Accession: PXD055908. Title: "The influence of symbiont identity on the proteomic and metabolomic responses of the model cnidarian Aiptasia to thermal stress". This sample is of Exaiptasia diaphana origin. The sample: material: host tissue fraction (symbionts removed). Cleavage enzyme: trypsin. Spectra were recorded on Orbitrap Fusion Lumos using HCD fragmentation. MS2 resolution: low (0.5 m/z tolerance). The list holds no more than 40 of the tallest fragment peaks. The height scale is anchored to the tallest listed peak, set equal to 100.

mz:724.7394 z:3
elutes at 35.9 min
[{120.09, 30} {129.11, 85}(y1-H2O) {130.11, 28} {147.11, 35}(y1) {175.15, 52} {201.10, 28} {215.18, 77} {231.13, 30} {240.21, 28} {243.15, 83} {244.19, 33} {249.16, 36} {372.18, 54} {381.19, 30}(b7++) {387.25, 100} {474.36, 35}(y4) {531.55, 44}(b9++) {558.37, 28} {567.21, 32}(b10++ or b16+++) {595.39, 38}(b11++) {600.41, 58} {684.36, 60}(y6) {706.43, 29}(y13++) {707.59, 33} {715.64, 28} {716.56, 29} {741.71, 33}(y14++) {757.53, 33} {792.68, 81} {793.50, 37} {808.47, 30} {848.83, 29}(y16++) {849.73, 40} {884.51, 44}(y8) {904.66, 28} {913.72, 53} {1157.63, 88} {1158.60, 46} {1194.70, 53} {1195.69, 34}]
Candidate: KPLHTIAE[+57.0215]NAGVEAPLVVEK
Chance of being right: 0.60
Other contenders: KPLH[+57.0215]TIAENAGVEAPLVVEK (0.10)
Neutral mass: 2171.196 Da